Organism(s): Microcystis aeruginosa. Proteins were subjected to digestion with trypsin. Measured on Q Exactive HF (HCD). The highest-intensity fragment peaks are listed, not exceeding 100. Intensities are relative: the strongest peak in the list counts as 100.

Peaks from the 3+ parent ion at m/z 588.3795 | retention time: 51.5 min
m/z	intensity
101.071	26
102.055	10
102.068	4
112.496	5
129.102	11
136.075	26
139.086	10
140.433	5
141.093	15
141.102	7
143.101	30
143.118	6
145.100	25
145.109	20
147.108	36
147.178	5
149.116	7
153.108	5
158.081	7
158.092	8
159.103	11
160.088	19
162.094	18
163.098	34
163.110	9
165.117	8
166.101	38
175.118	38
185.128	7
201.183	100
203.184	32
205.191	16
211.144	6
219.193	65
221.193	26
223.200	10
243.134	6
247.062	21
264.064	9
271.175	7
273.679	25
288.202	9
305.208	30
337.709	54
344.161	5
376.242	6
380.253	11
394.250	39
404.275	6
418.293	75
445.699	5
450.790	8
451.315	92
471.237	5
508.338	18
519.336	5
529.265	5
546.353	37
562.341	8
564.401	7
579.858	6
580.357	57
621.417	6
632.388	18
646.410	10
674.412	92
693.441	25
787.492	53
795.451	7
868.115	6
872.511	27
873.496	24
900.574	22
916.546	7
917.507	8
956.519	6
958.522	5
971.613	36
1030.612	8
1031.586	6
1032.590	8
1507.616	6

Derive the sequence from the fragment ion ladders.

Since the precursor at m/z 588.3795 has charge 3+, its neutral mass is 1762.117 Da.

y series from the C-terminal end, starting value H2O + H+ (19.018):
y1 451.315: +432.297 = K(+304.21)
y2 580.357: +129.042 = E
y3 693.441: +113.084 = L/I
End of the y ladder to MH+: 1069.68 = an unread stretch

Starting from a proton (1.007), the b series reads from the N-terminus:
b1 418.293: +417.286 = L/I with the terminal +304.21
b2 546.353: +128.060 = Q
b3 674.412: +128.059 = Q
b4 787.492: +113.080 = L/I
b5 900.574: +113.082 = L/I
b6 971.613: +71.039 = A

From b 971.613, y 693.441 and the neutral mass: 99.08 = V

The assignment is (+304.21)-LQQILAVLEK(+304.21), and calculation gives its mass as 1762.118 Da. Caveat: nothing in these steps tells L from I.

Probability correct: 0.99
Annotation: 674.412 = b3 | 451.315 = y1 | 418.293 = b1 | 580.357 = y2 | 787.492 = b4 | 546.353 = b2 | 971.613 = b6 | 305.208 = intact tag | 101.071 = Imm-Q | 693.441 = y3 | 900.574 = b5 | 646.410 = a3 | 102.055 = Imm-E | 562.341 = y2-H2O